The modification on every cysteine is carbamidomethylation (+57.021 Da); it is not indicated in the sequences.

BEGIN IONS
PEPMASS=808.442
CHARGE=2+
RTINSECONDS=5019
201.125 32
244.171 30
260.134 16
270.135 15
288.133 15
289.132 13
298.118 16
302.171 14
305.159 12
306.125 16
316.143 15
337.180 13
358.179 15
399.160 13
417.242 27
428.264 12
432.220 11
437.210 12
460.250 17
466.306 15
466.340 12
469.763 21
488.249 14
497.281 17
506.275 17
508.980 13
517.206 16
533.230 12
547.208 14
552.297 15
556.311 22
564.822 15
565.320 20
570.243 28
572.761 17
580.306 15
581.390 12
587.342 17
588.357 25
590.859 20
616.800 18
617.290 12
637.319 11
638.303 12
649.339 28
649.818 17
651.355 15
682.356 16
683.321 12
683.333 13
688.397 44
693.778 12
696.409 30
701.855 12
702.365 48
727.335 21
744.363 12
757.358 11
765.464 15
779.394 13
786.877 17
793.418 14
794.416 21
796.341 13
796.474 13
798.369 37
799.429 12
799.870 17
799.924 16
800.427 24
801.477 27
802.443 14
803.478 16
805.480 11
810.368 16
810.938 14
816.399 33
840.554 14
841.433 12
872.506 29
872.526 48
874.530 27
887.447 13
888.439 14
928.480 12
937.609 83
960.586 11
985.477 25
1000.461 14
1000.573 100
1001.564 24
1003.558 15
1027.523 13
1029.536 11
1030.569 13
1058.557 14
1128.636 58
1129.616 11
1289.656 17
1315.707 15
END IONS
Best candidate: SLTWQQALTGLLER
Reliability: 99%
Modifications: none
Chemical formula: C72H118N20O22
Calculated mass: 1614.8730 Da
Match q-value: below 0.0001
Protein: 5'-nucleotidase domain-containing protein 2 (NT5DC2, Q9H857)
Position in protein: 397-410
Measured neutral mass: 1614.869 Da
Residues whose order the peaks leave open: S1-L2, G10-L11, L12-R14
Marked peaks: 201.125 = b2; 302.171 = b3; 417.242 = y3; 488.249 = b4; 556.311 = y10-NH3²⁺; 564.822 = y10²⁺; 565.320 = y10²⁺+i; 587.342 = y5; 649.339 = y11-NH3²⁺; 688.397 = y6; 727.335 = b6-NH3; 744.363 = b6; 798.369 = b7-NH3; 799.429 = prec-H2O²⁺; 799.924 = prec-NH3²⁺; 800.427 = prec-NH3²⁺+i; 801.477 = y7; 872.526 = y8; 928.480 = b8; 1000.573 = y9; 1029.536 = b9; 1128.636 = y10

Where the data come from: The specimen is from Homo sapiens. The sample: material: esophagogastric junction tissue. Cleaved with trypsin. Acquisition was done on autoflex.